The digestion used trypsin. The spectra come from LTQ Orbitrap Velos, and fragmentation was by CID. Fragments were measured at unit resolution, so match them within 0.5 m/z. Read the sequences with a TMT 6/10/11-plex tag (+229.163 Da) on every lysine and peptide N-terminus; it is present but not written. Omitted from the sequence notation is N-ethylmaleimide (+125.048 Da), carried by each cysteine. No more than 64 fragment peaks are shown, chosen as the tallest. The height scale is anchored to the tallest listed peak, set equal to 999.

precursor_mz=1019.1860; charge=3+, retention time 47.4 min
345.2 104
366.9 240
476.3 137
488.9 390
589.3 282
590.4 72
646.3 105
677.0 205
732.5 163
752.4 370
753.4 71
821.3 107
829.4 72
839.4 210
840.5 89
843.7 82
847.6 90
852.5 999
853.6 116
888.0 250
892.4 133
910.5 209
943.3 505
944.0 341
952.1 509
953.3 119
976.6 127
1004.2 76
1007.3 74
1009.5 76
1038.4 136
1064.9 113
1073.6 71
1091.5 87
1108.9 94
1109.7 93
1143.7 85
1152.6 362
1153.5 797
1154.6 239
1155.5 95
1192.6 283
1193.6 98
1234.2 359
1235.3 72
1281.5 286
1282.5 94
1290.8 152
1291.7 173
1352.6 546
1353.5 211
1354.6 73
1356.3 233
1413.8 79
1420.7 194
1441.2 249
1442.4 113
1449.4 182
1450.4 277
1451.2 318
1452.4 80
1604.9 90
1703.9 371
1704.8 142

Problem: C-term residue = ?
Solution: Arginine (R)

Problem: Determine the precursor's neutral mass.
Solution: 3054.536 Da = 3 × (m/z − 1.00728).

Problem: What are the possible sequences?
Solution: DMLYSAQDQAPSVEVTDEDTVKR
Estimated confidence: very strong, 99%

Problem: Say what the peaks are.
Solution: y13²⁺ = 852.5, b8 = 1153.5, b10 = 1352.6, y15²⁺ = 952.1, y6²⁺ = 488.9, y13 = 1703.9, b4 = 752.4, y19²⁺ = 1152.6, y20²⁺ = 1234.2, b9 = 1281.5, y8 = 1192.6, b3 = 589.3, y14²⁺ = 888.0, b22²⁺ = 1441.2, y4²⁺ = 366.9, b8+i = 1154.6, y22²⁺ = 1356.3, b10+i = 1353.5, b5 = 839.4, b6 = 910.5, b10²⁺ = 677.0, y10 = 1420.7, y9 = 1291.7, y4 = 732.5, y21²⁺ = 1290.8, y13+i = 1704.8, b2 = 476.3, b7 = 1038.4, b6-H2O = 892.4, y6 = 976.6, b5-H2O = 821.3, y9²⁺ = 646.3, b1 = 345.2, y8+i = 1193.6, b9+i = 1282.5, y18²⁺ = 1108.9, y5 = 847.6, b5+i = 840.5, y7 = 1091.5, y19-H2O²⁺ = 1143.7, y16²⁺ = 1009.5, b3+i = 590.4, y5-H2O = 829.4, b4+i = 753.4

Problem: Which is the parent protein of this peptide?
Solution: Solute carrier family 53 member 1 (Xpr1, Q9Z0U0), residues 27 to 49.

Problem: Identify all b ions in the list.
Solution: b1, b2, b3, b4, b5, b6, b7, b8, b9, b10 and b22.